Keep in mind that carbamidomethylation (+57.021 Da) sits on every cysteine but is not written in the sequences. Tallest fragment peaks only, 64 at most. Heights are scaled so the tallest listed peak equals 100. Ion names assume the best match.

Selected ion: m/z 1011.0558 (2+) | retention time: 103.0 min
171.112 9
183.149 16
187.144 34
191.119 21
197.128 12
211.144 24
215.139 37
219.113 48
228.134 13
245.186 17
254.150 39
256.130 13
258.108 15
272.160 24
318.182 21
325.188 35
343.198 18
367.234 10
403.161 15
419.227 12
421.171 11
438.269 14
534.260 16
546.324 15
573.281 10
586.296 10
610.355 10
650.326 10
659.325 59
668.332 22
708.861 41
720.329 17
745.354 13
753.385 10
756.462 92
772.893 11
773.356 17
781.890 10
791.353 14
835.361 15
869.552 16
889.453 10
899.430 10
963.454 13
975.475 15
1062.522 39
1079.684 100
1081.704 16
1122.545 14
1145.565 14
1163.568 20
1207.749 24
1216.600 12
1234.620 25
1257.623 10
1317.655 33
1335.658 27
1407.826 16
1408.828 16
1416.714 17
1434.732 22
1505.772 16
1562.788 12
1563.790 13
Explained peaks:
y2 245.19
b2 219.11
b3 318.18
b4 419.23
b5 534.26
b6 720.33
b7 835.36
b8 963.45
b9 1062.52
b10 1163.57
b11 1234.62
b12 1335.66
b12^2+ 668.33
b13 1434.73
b14 1505.77
b14^2+ 753.39
b15 1562.79
b15^2+ 781.89
b10-H2O 1145.57
b10-H2O^2+ 573.28
b11-H2O 1216.60
b12-H2O 1317.66
b12-H2O^2+ 659.33
b13-H2O 1416.71
b13-H2O^2+ 708.86
b15-H2O^2+ 772.89
a2 191.12
internal VA 171.11
internal LT-CO 187.14
internal LT-H2O 197.13
internal LT 215.14
internal VAG 228.13
internal VTA-H2O 254.15
internal VTA 272.16
internal DKV 343.20
internal TDW 403.16
b15 isotope 1563.79
Candidate: AFVTDWDKVTATVAGLTLL
Est. probability: 99%
Lower-ranked matches: none found
PTMs: none; Molecular formula: C94H149N21O28; Precursor mass error: +4.4 ppm; Share of listed intensity explained: 58%; Cleavages seen: 15 of 18; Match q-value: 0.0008; Protein's organism: Homo sapiens; Residues the ladder does not order: A1-F2, L16-T17

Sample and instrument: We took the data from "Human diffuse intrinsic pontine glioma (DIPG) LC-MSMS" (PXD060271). The sample material stems from Homo sapiens. The sample: material: cells; extract: anti-Flag immunoprecipitation. Cleaved with trypsin. Instrument and fragmentation method: Q Exactive HF, HCD.